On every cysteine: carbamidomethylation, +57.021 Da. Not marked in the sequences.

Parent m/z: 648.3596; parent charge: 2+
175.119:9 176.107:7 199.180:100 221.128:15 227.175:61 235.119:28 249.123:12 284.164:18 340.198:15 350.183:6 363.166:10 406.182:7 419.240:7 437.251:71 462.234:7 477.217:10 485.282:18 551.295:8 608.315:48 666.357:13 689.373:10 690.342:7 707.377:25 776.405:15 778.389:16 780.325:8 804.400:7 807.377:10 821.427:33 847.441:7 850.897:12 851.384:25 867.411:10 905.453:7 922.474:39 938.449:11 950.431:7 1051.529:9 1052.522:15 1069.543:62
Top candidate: IIFTNVGNPHAL
Confidence in the match: 99%
PTMs: none
Share of listed intensity explained: 73%
Neutral mass: 1294.705 Da
Specificity: one end was not made by the enzyme
Order taken from the database: H10-L12
Matched peaks: 199.180 is a_2, 437.251 is y_4, 1069.543 is y_10, 227.175 is b_2, 608.315 is y_6, 922.474 is y_9, 821.427 is y_8, 235.119 is internal PH, 707.377 is y_7, 340.198 is y_3, 1052.522 is y_10-NH3, 221.128 is internal FT-CO, 249.123 is internal FT, 363.166 is internal FTN, 1051.529 is y_10-H2O, 551.295 is y_5, 804.400 is y_8-NH3, 462.234 is internal FTNV, 406.182 is internal GNPH, 905.453 is y_9-NH3, 419.240 is y_4-H2O

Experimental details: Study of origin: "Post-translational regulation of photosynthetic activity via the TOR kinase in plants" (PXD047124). Species: Nicotiana benthamiana. Experimental condition: material: leaf; treatment: AZD-8055 (TOR inhibitor); dose: 10 µM. The proteins were cleaved with trypsin. Instrument = Q Exactive; fragmentation = HCD.